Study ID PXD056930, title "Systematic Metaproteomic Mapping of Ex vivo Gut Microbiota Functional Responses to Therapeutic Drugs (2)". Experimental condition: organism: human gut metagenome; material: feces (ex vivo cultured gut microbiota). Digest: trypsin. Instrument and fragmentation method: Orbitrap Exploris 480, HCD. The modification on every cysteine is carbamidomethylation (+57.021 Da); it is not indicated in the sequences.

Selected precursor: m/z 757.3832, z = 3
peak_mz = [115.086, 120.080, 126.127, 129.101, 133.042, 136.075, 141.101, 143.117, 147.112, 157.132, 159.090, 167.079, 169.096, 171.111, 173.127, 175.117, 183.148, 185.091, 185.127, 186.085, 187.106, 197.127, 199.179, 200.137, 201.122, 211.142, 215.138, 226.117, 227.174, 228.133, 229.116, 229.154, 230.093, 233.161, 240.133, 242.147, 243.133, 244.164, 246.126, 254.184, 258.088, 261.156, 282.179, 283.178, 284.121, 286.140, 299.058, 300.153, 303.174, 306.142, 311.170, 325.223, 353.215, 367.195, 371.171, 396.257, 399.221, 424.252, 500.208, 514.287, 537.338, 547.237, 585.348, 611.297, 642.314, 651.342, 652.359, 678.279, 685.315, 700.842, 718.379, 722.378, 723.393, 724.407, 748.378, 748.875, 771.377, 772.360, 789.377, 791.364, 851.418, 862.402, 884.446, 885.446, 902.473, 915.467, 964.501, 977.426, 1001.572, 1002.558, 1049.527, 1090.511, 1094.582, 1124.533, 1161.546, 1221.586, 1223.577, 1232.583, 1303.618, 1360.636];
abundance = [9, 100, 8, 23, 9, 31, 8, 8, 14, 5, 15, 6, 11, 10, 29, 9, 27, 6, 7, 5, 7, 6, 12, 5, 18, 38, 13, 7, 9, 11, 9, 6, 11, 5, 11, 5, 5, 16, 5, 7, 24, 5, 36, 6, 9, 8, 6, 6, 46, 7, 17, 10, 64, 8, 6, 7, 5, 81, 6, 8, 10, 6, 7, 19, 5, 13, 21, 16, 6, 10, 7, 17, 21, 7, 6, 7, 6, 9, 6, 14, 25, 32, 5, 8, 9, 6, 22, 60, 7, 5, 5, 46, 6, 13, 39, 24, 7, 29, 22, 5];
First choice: VAGQANTFIFPCIEAGNIGYK (confident, 99%)
Modifications: only the fixed ones; Calculated monoisotopic mass: 2269.1201 Da; Error: +3.4 ppm; Explained intensity: 27%; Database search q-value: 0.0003; Observed mass: 2269.128 Da
Annotated peaks: 120.080 imm F | 136.075 imm Y | 851.418 y8 | 1221.586 y11 | 129.101 y1-H2O | 964.501 y9 | 611.297 y11^2 | 722.378 y7 | 147.112 y1 | 651.342 y6 | 1124.533 y10 | 228.133 b3 | 171.111 b2 | 772.360 b8-NH3 | 133.042 imm C(cam) | 902.473 b9 | 143.117 a2 | 367.195 y3 | 885.446 b9-NH3 | 771.377 b8-H2O | 789.377 b8 | 371.171 internal PCI | 200.137 a3 | 642.314 b7 | 884.446 b9-H2O | 1049.527 b10